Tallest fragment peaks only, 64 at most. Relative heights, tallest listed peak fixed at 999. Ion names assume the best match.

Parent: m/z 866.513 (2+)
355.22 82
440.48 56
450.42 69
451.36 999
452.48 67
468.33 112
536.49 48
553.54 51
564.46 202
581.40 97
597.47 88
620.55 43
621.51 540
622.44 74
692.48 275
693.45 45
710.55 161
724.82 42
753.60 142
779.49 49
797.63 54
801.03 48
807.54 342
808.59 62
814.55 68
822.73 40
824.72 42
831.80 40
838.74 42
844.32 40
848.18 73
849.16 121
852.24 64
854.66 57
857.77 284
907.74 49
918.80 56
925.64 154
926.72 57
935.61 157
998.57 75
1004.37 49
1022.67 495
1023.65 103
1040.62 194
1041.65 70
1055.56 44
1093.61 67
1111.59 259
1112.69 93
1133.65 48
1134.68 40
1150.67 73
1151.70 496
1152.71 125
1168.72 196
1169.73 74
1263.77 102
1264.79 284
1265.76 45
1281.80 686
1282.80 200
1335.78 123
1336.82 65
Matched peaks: 440.48 a5, 450.42 b5-H2O, 451.36 y1, 452.48 y1 isotope, 468.33 b5, 553.54 a6, 564.46 y2, 581.40 b6, 621.51 y3, 622.44 y3 isotope, 692.48 y4, 693.45 y4 isotope, 710.55 b7, 753.60 y12²⁺, 779.49 b8-H2O, 797.63 b8, 807.54 y5, 808.59 y5 isotope, 857.77 precursor-H2O²⁺, 925.64 b9, 926.72 b9 isotope, 935.61 y6, 1022.67 y7, 1023.65 y7 isotope, 1040.62 b10, 1041.65 b10 isotope, 1093.61 b11-H2O, 1111.59 b11, 1112.69 b11 isotope, 1133.65 y8-H2O, 1150.67 b12-H2O, 1151.70 y8, 1152.71 y8 isotope, 1168.72 b12, 1169.73 b12 isotope, 1263.77 b13-H2O, 1264.79 y9, 1265.76 y9 isotope, 1281.80 b13, 1282.80 b13 isotope, 1335.78 y10, 1336.82 y10 isotope
Putative peptide: ILGLAIESQDAGIK(tmtpro)
Chance of being right: 0.99
Modifications: a TMTpro tag on K14
Chemical formula: C71[13C]7H135N17[15N]2O24
Matched intensity: 86%
Bonds covered: 11 of 13
Protein match: Synaptosomal-associated protein 23 (SNAP23, O00161)
Organism: Homo sapiens
Neutral mass: 1731.011 Da
Stretches of unproven order: G3-L4

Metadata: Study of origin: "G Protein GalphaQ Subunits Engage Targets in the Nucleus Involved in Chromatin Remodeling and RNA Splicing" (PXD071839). organism=Homo sapiens. Proximity labeling screen to identify signaling partners of the G protein alpha subunit Galphaq in HEK293A cells using TurboID fused to wild-type or constitutively active (Q209L) Galphaq, with a plasma membrane-targeted TurboID-CaaX as a non-specific control, each in triplicate. Biotinylated proteins were captured by streptavidin and quantified by TMT10plex multiplexed LC-MS/MS. Sample conditions: strain: HEK293A; material: cells; extract: streptavidin pulldown of biotinylated proteins; multiplexed conditions: Galphaq(Q209L)-TurboID, Galphaq(wild type)-TurboID, TurboID-CaaX control. Digestion enzyme: trypsin. Measured on Orbitrap Fusion (CID). Fragments were measured at unit resolution, so match them within 0.5 m/z.